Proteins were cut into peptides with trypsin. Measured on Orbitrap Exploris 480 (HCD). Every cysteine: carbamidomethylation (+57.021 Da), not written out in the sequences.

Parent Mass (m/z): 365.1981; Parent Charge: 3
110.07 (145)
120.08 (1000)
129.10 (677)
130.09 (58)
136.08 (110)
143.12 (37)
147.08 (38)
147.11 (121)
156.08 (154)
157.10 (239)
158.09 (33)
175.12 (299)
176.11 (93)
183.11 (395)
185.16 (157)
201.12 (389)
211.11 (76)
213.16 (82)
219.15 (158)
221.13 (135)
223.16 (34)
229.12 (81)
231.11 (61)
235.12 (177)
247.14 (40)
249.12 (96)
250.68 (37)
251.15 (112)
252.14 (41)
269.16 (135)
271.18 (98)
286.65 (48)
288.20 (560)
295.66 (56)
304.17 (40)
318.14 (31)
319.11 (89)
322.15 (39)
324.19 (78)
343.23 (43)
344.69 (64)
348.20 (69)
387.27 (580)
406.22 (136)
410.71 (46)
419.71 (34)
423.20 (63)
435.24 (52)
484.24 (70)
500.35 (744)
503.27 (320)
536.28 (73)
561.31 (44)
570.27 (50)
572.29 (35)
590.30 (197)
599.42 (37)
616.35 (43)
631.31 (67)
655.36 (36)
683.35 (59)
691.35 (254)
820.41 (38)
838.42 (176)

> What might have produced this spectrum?
VGVFTSPHLH [99%]

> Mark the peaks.
ion	m/z
y1	156.08
y2	269.16
y3	406.22
y4	503.27
y4(2+)	252.14
y5	590.30
y5(2+)	295.66
y6	691.35
y7	838.42
y7(2+)	419.71
b2	157.10
y2-18	251.15
y5-18	572.29
y5-18(2+)	286.65
y7-18	820.41
y7-18(2+)	410.71
a2	129.10
int. GVF	304.17
int. SPH	322.15
int. PHL	348.20
int. TSPH	423.20
int. SPHL	435.24
imm(H)	110.07
imm(F)	120.08

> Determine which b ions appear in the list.
b2.

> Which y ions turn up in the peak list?
y1, y2, y3, y4, y5, y6 and y7.

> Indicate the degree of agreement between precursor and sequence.
Taking 365.1978 as the calculated m/z, the error equals +0.8 ppm.